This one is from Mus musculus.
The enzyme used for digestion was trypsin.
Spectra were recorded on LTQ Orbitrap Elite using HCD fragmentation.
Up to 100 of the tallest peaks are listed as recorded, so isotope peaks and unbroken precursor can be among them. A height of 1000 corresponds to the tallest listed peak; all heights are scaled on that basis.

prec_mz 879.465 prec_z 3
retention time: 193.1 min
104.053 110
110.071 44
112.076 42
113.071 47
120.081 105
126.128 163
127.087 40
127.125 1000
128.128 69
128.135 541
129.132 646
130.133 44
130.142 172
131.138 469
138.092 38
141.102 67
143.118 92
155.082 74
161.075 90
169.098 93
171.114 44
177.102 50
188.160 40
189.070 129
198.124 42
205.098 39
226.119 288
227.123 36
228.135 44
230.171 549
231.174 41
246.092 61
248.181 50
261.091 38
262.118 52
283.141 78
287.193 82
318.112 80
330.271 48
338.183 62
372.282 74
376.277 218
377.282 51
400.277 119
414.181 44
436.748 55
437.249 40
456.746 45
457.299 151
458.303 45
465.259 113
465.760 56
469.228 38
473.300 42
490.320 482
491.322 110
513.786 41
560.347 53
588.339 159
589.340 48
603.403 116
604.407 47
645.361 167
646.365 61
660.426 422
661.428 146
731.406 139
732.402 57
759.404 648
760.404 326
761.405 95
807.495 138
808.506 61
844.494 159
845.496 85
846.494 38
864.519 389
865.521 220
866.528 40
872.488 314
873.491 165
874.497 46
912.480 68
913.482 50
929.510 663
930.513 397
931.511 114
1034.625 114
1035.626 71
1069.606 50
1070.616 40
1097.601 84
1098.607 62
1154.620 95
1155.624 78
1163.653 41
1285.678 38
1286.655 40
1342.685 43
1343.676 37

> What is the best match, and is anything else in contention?
[TMT6plex]-GIGMGNLGPAGMGMEGIGFGINK[TMT6plex]
ID confidence: 99%
Next best: none in contention

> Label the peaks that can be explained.
* 376.277 = y1
* 490.320 = y2
* 603.403 = y3
* 660.426 = y4
* 807.495 = y5
* 864.519 = y6
* 1034.625 = y8
* 287.193 = b1
* 400.277 = b2
* 457.299 = b3
* 588.339 = b4
* 645.361 = b5
* 759.404 = b6
* 872.488 = b7
* 929.510 = b8
* 1097.601 = b10
* 1154.620 = b11
* 1342.685 = b13
* 912.480 = b8-NH3
* 372.282 = a2
* 560.347 = a4
* 731.406 = a6
* 844.494 = a7
* 1069.606 = a10
* 127.087 = int. GP-CO
* 141.102 = int. PA-CO
* 143.118 = int. IG-CO
* 155.082 = int. GP
* 161.075 = int. GM-CO
* 169.098 = int. PA
* 171.114 = int. IG
* 177.102 = int. GF-CO
* 189.070 = int. GM
* 205.098 = int. GF
* 226.119 = int. GPA
* 228.135 = int. NL
* 246.092 = int. GMG
* 261.091 = int. ME
* 262.118 = int. GFG
* 283.141 = int. GPAG
* 318.112 = int. GME
* 414.181 = int. PAGMG
* 104.053 = imm M
* 120.081 = imm F
* 230.171 = whole tag
* 126.128 = reporter
* 127.125 = reporter
* 128.128 = reporter
* 128.135 = reporter
* 129.132 = reporter
* 130.133 = reporter
* 130.142 = reporter
* 131.138 = reporter
* 227.123 = int. GPA isotope
* 231.174 = whole tag isotope
* 377.282 = y1 isotope
* 458.303 = b3 isotope
* 491.322 = y2 isotope
* 589.340 = b4 isotope
* 604.407 = y3 isotope
* 646.365 = b5 isotope
* 661.428 = y4 isotope
* 760.404 = b6 isotope
* 761.405 = b6 2nd isotope
* 845.496 = a7 isotope
* 846.494 = a7 2nd isotope
* 865.521 = y6 isotope
* 866.528 = y6 2nd isotope
* 873.491 = b7 isotope
* 874.497 = b7 2nd isotope
* 913.482 = b8-NH3 isotope
* 930.513 = b8 isotope
* 931.511 = b8 2nd isotope
* 1035.626 = y8 isotope
* 1070.616 = a10 isotope
* 1098.607 = b10 isotope
* 1155.624 = b11 isotope